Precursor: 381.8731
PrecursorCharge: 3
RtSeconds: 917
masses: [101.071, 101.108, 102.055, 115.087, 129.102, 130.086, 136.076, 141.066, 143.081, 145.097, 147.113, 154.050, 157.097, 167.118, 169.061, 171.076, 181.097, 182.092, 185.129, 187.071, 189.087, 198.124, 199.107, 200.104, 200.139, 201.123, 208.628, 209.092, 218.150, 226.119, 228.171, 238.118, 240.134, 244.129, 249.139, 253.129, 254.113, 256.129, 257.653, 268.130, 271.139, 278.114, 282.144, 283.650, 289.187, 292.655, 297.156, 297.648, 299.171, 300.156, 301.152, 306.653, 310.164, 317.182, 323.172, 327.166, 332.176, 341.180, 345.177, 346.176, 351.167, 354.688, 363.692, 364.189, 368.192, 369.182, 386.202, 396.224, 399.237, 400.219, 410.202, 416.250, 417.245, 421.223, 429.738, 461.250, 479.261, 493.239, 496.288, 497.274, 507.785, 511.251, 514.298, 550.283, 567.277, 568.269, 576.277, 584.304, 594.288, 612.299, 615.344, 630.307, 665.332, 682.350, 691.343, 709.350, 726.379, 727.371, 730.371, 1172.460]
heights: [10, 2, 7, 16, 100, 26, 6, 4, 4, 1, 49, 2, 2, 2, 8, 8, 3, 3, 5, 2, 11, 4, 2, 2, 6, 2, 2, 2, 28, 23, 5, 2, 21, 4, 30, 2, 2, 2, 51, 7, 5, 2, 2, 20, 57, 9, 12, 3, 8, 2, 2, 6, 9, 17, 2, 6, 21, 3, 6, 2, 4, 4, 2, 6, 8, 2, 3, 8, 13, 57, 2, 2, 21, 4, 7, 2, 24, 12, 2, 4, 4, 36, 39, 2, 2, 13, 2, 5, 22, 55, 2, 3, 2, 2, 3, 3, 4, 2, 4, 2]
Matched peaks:
imm. Q	101.07
imm. K	101.11
a1	102.06
int AA-CO	115.09
y1-H2O	129.10
y1-NH3	130.09
int AA	143.08
y3²⁺	145.10
y1	147.11
int GV	157.10
b2-H2O	169.06
b2	187.07
int PQ-CO	198.12
b4-NH3²⁺	199.11
int QA	200.10
y2-H2O	200.14
y2-NH3	201.12
y2	218.15
int PQ	226.12
int VK	228.17
int KD	244.13
y5-NH3²⁺	249.14
b5-H2O²⁺	256.13
y5²⁺	257.65
b3-H2O	268.13
int QAA	271.14
y3	289.19
int PQA	297.16
y6-H2O²⁺	299.17
b6-H2O²⁺	306.65
int TPQ	327.17
int KDT	345.18
int PQAA	368.19
b4-H2O	396.22
y4-H2O	399.24
y4-NH3	400.22
y4	417.25
y8-NH3²⁺	421.22
y8²⁺	429.74
y5-NH3	497.27
y10²⁺	507.79
b5-H2O	511.25
y5	514.30
b6-H2O	612.30
y6	615.34
b6	630.31
b7-H2O	709.35
y7	730.37
Possible peptides: {"EGVKDTPQAAK": 0.99}
Mass error: +3.8 ppm; Explained intensity: 73%; Bonds covered: 10 of 10; From protein: Zinc finger CCCH domain-containing protein 8 (ZC3H8, Q8N5P1); Location: 116-126; Protein's organism: Homo sapiens; Precursor neutral mass: 1142.597 Da; Residues the ladder does not order: none

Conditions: Origin (species): Homo sapiens. Sample conditions: strain: HEK293T; medium: DMEM with 10% fetal calf serum and 2 mM glutamine; method: Q Exactive, HCD, label-free. Enzyme used for proteolysis: trypsin. Fragment ions were generated by HCD.